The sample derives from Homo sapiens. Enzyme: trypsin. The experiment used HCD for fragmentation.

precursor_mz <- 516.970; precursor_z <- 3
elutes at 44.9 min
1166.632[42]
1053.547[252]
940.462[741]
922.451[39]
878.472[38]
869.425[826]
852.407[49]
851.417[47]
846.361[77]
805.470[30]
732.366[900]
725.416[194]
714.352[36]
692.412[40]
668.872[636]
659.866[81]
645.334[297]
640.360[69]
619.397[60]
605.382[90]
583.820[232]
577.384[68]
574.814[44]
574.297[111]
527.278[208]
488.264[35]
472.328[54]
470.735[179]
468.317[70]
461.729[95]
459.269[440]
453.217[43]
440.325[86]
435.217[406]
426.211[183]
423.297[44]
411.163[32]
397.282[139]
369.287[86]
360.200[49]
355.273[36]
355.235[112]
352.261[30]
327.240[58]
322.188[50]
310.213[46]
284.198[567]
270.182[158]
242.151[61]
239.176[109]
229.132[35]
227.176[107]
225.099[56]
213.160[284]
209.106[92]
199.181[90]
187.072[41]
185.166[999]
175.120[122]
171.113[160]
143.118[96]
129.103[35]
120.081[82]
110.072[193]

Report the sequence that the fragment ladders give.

Precursor neutral mass is 1547.888 Da (m/z 516.970, charge state 3+).

y ions in order from the C-terminus, measured from water plus a proton (19.018):
y1 175.120: +156.102 = R
y3 360.200: +185.080 = a gap consistent with A + N, or G + Q
y4 459.269: +99.069 = V
y5 574.297: +115.028 = D
y6 645.334: +71.037 = A
y7 732.366: +87.032 = S
y8 869.425: +137.059 = H
y9 940.462: +71.037 = A
y10 1053.547: +113.085 = L/I
y11 1166.632: +113.085 = L/I
Last y -> MH+ (whole peptide): 382.26 = unidentified residues

b series, read from the N-terminus, beginning at a proton (1.007):
b2 213.160: +212.153 = a gap consistent with L/I + V
b3 270.182: +57.022 = G

Joining the ladders at b 270.182 and y 1166.632: 113.09 = L/I

Result: {212.153}GLLLAHSADV{185.080}R, incomplete where a mass is shown. L is written for L/I.

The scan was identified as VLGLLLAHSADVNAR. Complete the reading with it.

212.153 Da is VL, whose residues add up to 212.152.
185.080 Da is NA, whose residues add up to 185.080.
Total: 1547.878 Da calculated, 1547.888 Da from the precursor.

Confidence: 99%
Peaks accounted for:
175.12,y1 +R
360.20,y3 +NA
459.27,y4 +V
574.30,y5 +D
645.33,y6 +A
732.37,y7 +S
869.43,y8 +H
435.22,y8(2+)
940.46,y9 +A
470.74,y9(2+)
1053.55,y10 +L
527.28,y10(2+)
1166.63,y11 +L
583.82,y11(2+)
640.36,y12(2+) +L
668.87,y13(2+) +G
725.42,y14(2+) +L
213.16,b2 +VL
270.18,b3 +G
229.13,y2-17
714.35,y7-18
851.42,y8-18
852.41,y8-17
426.21,y8-18(2+)
922.45,y9-18
461.73,y9-18(2+)
574.81,y11-18(2+)
659.87,y13-18(2+)
185.17,a2
143.12,internal-LG-28
171.11,internal-LG
187.07,internal-AD
199.18,internal-LL-28
209.11,internal-AH
225.10,internal-HS
227.18,internal-LL
284.20,internal-LGL
322.19,internal-LAH
397.28,internal-LGLL
411.16,internal-HSAD
110.07,immonium H